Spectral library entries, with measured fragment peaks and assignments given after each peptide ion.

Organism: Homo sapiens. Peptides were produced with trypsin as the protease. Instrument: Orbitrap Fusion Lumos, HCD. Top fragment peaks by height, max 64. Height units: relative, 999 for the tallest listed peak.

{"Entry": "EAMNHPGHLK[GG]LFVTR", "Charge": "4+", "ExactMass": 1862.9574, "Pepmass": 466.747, "peakList": [[1327.42, 242], [817.30, 239], [641.89, 750, "y10++ M+1"], [641.38, 636, "y10++"], [636.39, 243], [635.39, 702, "y5"], [584.83, 341], [564.34, 275, "y8++"], [537.22, 318], [522.31, 763, "y4"], [471.78, 339], [383.15, 250], [375.24, 974, "y3"], [276.17, 605, "y2"], [261.16, 205, "LF internal"], [252.11, 354, "NH internal"], [201.12, 764, "VT internal"], [178.23, 999], [178.21, 726], [175.12, 471, "y1"], [161.00, 218], [155.08, 586, "PG internal"]]}
Confidence in the match: 99%

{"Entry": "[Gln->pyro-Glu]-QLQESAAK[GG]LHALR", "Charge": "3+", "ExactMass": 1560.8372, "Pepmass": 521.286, "peakList": [[1208.61, 245], [1095.53, 999], [949.45, 245], [948.46, 632], [877.43, 285], [818.39, 221], [749.43, 246], [660.86, 371, "y11-NH3++"], [650.86, 237], [609.38, 596, "y5"], [605.34, 641, "y10++"], [596.34, 332, "y10-H2O++"], [587.32, 157], [548.77, 286], [548.27, 210], [540.82, 406, "y9++"], [496.30, 381, "y4"], [461.79, 395, "y7++"], [440.91, 258], [440.58, 320], [426.26, 246, "y6++"], [417.04, 650], [416.04, 205], [415.03, 144], [353.18, 556, "b3"], [346.98, 205], [301.06, 919], [300.06, 488], [299.06, 456], [283.05, 278], [281.05, 230], [278.15, 354], [258.11, 223], [248.69, 142], [242.15, 245], [241.08, 155], [213.16, 338], [199.18, 256], [197.13, 707, "a2"], [185.16, 373], [180.81, 125], [178.23, 597], [178.21, 824], [175.12, 177, "y1"], [153.36, 138], [150.04, 122], [149.04, 374], [143.68, 114], [143.08, 334], [140.27, 123], [136.08, 388]]}
Confidence in the match: 99%